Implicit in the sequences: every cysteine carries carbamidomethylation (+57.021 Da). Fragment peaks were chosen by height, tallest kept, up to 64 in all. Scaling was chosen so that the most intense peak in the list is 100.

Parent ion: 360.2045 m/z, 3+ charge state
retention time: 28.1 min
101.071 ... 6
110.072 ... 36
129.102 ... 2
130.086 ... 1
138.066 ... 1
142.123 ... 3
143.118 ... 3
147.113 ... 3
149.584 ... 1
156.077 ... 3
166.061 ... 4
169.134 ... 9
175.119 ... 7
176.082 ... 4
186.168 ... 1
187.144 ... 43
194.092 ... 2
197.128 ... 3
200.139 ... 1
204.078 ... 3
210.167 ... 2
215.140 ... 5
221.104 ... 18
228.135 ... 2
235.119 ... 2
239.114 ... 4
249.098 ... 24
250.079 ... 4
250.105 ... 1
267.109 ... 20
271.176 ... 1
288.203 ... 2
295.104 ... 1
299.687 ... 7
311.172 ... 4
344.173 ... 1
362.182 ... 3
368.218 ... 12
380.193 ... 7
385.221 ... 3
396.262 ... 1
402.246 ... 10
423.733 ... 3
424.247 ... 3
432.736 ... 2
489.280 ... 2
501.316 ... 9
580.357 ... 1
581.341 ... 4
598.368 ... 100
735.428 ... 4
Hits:
- TLEHPVNIR (confidence 99%)
Modified residues: none; Formula: C47H79N15O14; Calculated monoisotopic mass: 1077.5931 Da; Explained intensity: 80%; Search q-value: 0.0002; Protein's organism: Clostridioides difficile; Measured neutral mass: 1077.592 Da
Assignments: 598.368: y(5), 187.144: a(2), 110.072: H immonium, 249.098: internal EH-H2O, 267.109: internal EH, 368.218: y(6)++, 402.246: y(3), 501.316: y(4), 299.687: y(5)++, 380.193: internal LEH, 175.119: y(1), 215.140: b(2), 311.172: internal PVN, 581.341: y(5)-NH3, 735.428: y(6), 239.114: internal EH-CO, 362.182: internal LEH-H2O, 385.221: y(3)-NH3, 423.733: y(7)-H2O++, 197.128: b(2)-H2O, 489.280: y(8)++, 432.736: y(7)++, 288.203: y(2), 235.119: internal HP, 228.135: internal NI, 200.139: internal NI-CO, 271.176: y(2)-NH3

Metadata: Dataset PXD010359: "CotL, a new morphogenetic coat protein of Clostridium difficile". The sample under study is from Clostridioides difficile 630. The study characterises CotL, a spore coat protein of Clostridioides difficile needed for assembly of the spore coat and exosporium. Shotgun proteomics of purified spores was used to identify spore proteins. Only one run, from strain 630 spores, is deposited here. Proteins were proteolysed with trypsin. Mass spectrometer: Q Exactive HF. Fragmentation method: HCD.